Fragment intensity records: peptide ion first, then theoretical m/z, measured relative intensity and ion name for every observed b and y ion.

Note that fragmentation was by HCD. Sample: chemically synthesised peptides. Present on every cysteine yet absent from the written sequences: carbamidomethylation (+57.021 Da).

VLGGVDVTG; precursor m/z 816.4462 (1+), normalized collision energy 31
[541.298,1.00] "b6+" | [327.203,0.80] "b4+" | [213.160,0.32] "b2+" | [426.271,0.28] "b5+"
[640.366,0.20] "b7+" | [177.087,0.16] "y2+" | [270.181,0.16] "b3+" | [604.294,0.06] "y7+"
[276.155,0.05] "y3+" | [741.414,0.05] "b8+" | [391.182,0.04] "y4+"

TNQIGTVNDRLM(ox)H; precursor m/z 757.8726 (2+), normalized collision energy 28
[1058.505,1.00] "y9+" | [344.156,0.74] "b3+" | [156.077,0.45] "y1+" | [1171.589,0.34] "y10+"
[216.098,0.24] "b2+" | [801.367,0.21] "y6+" | [1359.669,0.18] "b12+" | [650.327,0.16] "y11++"
[457.241,0.13] "b4+" | [900.436,0.13] "y7+" | [1001.483,0.13] "y8+" | [303.112,0.08] "y2+"
[572.297,0.08] "y4+" | [586.298,0.08] "y10++" | [707.349,0.08] "y12++" | [416.196,0.05] "y3+"
[1212.633,0.05] "b11+" | [1299.647,0.05] "y11+" | [687.324,0.03] "y5+"

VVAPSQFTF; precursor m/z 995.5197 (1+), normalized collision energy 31
[726.346,1.00] "y6+" | [797.383,0.47] "y7+" | [367.234,0.25] "b4+" | [199.144,0.20] "b2+"
[270.181,0.15] "b3+" | [729.393,0.15] "b7+" | [582.325,0.13] "b6+" | [267.134,0.11] "y2+"
[542.261,0.11] "y4+" | [414.202,0.09] "y3+" | [629.293,0.04] "y5+" | [166.086,0.03] "y1+"

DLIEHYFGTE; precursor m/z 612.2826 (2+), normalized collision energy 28
[148.060,1.00] "y1+" | [229.118,0.65] "b2+" | [249.108,0.20] "y2+" | [918.436,0.19] "b7+"
[995.447,0.19] "y8+" | [975.457,0.17] "b8+" | [771.367,0.15] "b6+" | [882.363,0.10] "y7+"
[608.304,0.09] "b5+" | [306.130,0.07] "y3+" | [342.202,0.05] "b3+" | [753.320,0.05] "y6+"
[498.227,0.04] "y8++" | [453.198,0.02] "y4+" | [471.245,0.02] "b4+" | [538.756,0.02] "b9++"
[616.261,0.02] "y5+"

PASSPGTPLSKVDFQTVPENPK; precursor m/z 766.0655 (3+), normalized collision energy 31
[584.304,1.00] "y5+" | [169.097,0.56] "b2+" | [977.518,0.54] "y18++" | [256.129,0.37] "b3+"
[244.166,0.35] "y2+" | [849.957,0.33] "y15++" | [343.161,0.32] "b4+" | [784.420,0.22] "y7+"
[1064.550,0.19] "y20++" | [358.208,0.15] "y3+" | [1174.574,0.13] "y10+" | [683.372,0.12] "y6+"
[1059.547,0.12] "y9+" | [895.452,0.10] "b10+" | [912.479,0.10] "y8+" | [1021.034,0.10] "y19++"
[1273.642,0.10] "y11+" | [598.283,0.09] "b7+" | [1100.068,0.09] "y21++" | [619.325,0.07] "b13++"
[147.113,0.06] "y1+" | [701.372,0.06] "y12++" | [744.888,0.06] "y13++" | [928.991,0.05] "y17++"
[440.214,0.04] "b5+" | [561.811,0.04] "b12++" | [756.888,0.04] "b15++" | [808.420,0.04] "b9+"
[900.481,0.04] "y16++" | [487.251,0.03] "y4+" | [905.473,0.03] "b18++" | [1488.769,0.03] "y13+"
[1698.906,0.03] "y15+" | [497.235,0.02] "b6+" | [801.430,0.02] "y14++" | [807.412,0.02] "b16++"
[856.946,0.02] "b17++" | [1023.547,0.02] "b11+" | [1401.737,0.02] "y12+" | [969.994,0.01] "b19++"
[1237.642,0.01] "b13+"

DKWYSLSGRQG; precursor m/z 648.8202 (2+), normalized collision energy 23
[867.432,1.00] "y8+" | [704.369,0.85] "y7+" | [1053.511,0.85] "y9+" | [244.129,0.60] "b2+"
[430.208,0.55] "b3+" | [591.307,0.48] "y10++" | [504.252,0.44] "y5+" | [593.272,0.35] "b4+"
[617.337,0.28] "y6+" | [417.220,0.21] "y4+" | [611.304,0.18] "b10++" | [793.388,0.12] "b6+"
[527.259,0.08] "y9++" | [547.275,0.08] "b9++" | [680.304,0.08] "b5+" | [204.098,0.05] "y2+"
[880.420,0.05] "b7+" | [1093.542,0.05] "b9+" | [360.199,0.04] "y3+"